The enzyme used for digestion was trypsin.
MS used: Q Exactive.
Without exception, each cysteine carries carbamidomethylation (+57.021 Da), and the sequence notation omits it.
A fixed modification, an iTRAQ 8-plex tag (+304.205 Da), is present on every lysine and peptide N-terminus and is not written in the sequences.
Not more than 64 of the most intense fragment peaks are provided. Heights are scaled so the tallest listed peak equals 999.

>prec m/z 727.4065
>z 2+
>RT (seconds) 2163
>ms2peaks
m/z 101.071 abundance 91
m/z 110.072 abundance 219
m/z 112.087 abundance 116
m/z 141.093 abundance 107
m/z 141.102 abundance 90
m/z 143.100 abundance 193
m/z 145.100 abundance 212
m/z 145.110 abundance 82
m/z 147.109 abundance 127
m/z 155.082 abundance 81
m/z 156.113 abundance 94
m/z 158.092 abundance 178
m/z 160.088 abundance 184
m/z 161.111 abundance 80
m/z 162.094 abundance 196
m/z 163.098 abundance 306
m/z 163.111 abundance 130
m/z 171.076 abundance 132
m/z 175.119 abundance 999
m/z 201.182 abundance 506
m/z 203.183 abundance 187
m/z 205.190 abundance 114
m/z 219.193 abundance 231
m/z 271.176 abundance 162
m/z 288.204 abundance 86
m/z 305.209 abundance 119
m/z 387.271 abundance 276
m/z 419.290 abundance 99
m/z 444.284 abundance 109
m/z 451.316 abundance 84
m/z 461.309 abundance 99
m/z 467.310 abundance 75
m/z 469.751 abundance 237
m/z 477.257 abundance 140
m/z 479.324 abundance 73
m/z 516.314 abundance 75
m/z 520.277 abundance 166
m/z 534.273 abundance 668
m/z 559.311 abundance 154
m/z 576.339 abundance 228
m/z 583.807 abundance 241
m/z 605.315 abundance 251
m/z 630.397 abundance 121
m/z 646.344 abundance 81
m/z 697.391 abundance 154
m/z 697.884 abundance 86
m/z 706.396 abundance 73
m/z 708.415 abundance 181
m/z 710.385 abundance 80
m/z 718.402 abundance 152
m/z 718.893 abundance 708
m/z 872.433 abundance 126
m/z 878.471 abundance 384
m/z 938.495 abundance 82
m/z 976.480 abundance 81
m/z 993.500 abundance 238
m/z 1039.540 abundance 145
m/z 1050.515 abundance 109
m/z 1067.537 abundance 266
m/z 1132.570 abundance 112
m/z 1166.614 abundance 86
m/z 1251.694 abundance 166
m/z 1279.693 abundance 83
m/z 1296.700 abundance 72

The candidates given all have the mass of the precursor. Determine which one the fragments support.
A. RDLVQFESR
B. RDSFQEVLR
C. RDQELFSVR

B, RDSFQEVLR. Matched b and y ions: 6 for A, 15 for B and 6 for C.

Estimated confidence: very strong
Peak labels: y1+ (175.12) | y2+ (288.20) | y3+ (387.27) | y4+ (516.31) | y7+ (878.47) | y8+ (993.50) | b1+ (461.31) | b2+ (576.34) | b5+ (938.50) | b5++ (469.75) | b6+ (1067.54) | b6++ (534.27) | b7+ (1166.61) | b7++ (583.81) | b8+ (1279.69) | y1-NH3+ (158.09) | y2-NH3+ (271.18) | y8-NH3+ (976.48) | b2-NH3+ (559.31) | b3-NH3+ (646.34) | b6-NH3+ (1050.52) | a6+ (1039.54) | a8+ (1251.69) | prec-H2O++ (718.40) | prec-NH3++ (718.89) | imm. Q (101.07) | imm. R-NH3 (112.09)